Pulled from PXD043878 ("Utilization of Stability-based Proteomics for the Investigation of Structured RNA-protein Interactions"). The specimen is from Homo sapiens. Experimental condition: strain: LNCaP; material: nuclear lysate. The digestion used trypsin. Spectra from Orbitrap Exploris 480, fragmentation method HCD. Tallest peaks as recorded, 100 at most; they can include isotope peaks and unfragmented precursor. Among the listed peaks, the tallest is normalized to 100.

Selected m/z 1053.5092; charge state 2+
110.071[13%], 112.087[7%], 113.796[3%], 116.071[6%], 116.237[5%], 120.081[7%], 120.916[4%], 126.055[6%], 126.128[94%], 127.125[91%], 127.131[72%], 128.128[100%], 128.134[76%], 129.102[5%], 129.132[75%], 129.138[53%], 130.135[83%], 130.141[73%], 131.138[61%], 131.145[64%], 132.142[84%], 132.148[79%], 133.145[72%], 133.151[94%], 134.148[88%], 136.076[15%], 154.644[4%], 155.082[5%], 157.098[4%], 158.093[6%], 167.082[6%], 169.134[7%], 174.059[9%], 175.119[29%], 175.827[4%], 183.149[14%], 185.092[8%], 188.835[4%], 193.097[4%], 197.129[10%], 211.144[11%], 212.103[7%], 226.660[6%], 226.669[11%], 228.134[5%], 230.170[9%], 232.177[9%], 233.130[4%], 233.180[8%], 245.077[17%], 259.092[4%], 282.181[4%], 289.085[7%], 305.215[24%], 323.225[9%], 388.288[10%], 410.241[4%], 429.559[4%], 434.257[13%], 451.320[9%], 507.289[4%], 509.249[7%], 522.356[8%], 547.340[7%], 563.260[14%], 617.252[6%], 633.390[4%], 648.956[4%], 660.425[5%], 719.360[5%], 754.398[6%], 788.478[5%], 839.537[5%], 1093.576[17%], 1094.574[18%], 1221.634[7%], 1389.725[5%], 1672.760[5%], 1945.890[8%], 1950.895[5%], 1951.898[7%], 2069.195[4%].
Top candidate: (tmtpro)-ELIQGGEYFSDEQMR (90%)
Mods: a TMTpro tag on the N-terminus
Elemental formula: C85[13C]7H141N21[15N]2O31S
Share of listed intensity explained: 79%
Bonds covered: 6 of 14
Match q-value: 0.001
Precursor neutral mass: 2105.004 Da
Ions assigned:
m/z 128.128: reporter
m/z 126.128: reporter
m/z 133.151: reporter
m/z 127.125: reporter
m/z 134.148: reporter
m/z 132.142: reporter
m/z 130.135: reporter
m/z 132.148: reporter
m/z 128.134: reporter
m/z 129.132: reporter
m/z 130.141: reporter
m/z 133.145: reporter
m/z 127.131: reporter
m/z 131.145: reporter
m/z 131.138: reporter
m/z 129.138: reporter
m/z 175.119: y1
m/z 305.215: whole tag
m/z 136.076: immonium Y
m/z 563.260: y4
m/z 434.257: b1
m/z 112.087: immonium R-NH3
m/z 120.081: immonium F
m/z 547.340: b2
m/z 158.093: y1-NH3
m/z 1672.760: y14
m/z 788.478: b4
m/z 660.425: b3